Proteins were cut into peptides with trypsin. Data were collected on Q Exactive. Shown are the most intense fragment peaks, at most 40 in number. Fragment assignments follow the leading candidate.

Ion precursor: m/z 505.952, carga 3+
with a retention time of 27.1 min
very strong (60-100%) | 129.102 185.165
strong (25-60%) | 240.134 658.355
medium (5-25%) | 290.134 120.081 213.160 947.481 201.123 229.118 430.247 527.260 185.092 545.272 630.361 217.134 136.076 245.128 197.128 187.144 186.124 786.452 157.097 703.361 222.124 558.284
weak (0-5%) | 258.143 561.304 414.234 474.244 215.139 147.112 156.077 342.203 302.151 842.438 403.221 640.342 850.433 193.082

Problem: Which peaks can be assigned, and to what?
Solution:
* 120.081 = imm. F
* 185.165 = a2
* 193.082 = y2
* 213.160 = b2
* 290.134 = y3
* 302.151 = internal PFG
* 342.203 = internal IVE
* 403.221 = y4
* 414.234 = internal GKDL
* 430.247 = internal KPFG
* 474.244 = y9 2+
* 545.272 = internal PFGKD
* 658.355 = internal PFGKDL
* 703.361 = y7
* 850.433 = y8
* 947.481 = y9

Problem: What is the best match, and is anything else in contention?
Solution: VIVEKPFGKDLPSS - very high, 99%

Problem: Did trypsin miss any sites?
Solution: Missed after K9; count 1.

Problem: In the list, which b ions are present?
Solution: b2.

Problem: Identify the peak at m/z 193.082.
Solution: It is y2 at m/z 193.082: the last 2 residues (SS), charge 1+.

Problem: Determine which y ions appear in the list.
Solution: y2, y3, y4, y7, y8 and y9.